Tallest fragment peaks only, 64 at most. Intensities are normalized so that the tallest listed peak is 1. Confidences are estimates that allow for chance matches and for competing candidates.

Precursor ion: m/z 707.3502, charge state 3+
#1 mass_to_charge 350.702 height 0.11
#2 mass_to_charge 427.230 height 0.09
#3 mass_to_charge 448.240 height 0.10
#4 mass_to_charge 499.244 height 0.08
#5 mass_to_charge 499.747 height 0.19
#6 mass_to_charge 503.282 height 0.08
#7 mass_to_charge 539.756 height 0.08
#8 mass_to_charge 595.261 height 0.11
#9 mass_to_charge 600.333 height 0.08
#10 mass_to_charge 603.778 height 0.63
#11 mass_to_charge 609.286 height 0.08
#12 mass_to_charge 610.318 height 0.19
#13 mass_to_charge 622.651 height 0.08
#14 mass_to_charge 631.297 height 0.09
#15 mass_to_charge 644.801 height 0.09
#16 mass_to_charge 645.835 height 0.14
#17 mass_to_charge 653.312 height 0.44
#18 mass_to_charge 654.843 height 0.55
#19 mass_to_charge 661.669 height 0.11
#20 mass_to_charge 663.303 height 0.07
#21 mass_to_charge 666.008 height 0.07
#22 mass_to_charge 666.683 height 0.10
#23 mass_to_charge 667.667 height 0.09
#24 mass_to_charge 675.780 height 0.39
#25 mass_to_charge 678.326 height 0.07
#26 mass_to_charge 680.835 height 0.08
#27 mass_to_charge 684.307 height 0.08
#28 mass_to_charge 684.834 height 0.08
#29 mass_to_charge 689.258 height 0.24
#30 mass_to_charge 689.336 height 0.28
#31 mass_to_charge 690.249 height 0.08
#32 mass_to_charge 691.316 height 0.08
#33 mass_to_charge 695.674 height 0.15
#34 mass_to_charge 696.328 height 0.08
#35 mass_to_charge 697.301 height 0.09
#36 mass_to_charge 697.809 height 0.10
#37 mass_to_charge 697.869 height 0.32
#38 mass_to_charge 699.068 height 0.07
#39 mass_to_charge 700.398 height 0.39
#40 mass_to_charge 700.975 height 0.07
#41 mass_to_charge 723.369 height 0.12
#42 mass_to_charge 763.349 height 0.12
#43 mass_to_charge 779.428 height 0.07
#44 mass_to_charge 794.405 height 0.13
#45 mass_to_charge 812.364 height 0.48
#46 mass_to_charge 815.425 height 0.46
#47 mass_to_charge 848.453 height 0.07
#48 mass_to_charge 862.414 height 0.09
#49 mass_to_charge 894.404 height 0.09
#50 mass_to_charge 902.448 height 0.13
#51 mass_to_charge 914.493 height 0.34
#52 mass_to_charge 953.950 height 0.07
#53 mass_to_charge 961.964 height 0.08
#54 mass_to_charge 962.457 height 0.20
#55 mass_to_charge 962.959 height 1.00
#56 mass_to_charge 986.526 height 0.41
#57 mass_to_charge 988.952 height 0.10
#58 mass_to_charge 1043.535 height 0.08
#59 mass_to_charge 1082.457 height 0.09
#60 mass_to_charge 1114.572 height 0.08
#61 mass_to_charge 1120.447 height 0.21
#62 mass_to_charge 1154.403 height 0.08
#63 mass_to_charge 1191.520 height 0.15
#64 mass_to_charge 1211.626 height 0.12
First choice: RGNPASS(+27.99)NPPAEVDPDTVLR - 20%; else RGNPAS(+27.99)SNPPAEVDPDTVLR - 15%
Localization is not certain.
Observed mass: 2119.029 Da
Identified fragments for the first candidate: y6 (700.40) | y6++ (350.70) | y7 (815.43) | y8 (914.49) | y9 (1043.54) | y10 (1114.57) | y11 (1211.63) | y12++ (654.84) | b8 (812.36) | b12++ (603.78) | b13++ (653.31) | y12-H2O++ (645.84) | b12-NH3++ (595.26) | b13-NH3++ (644.80) | internal PPAEVD (609.29)

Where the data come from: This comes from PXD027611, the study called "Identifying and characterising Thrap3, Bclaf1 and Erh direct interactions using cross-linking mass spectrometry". Organism(s): Mus musculus. The sample: strain: mouse embryonic stem cells; material: nuclear extract; treatment: DSSO cross-linking; extract: anti-ARID1A immunoprecipitation, high-pH reversed-phase fractionated. For digestion, trypsin was used. The peptide ions were fragmented by CID; the mass spectrometer was Orbitrap Fusion Lumos.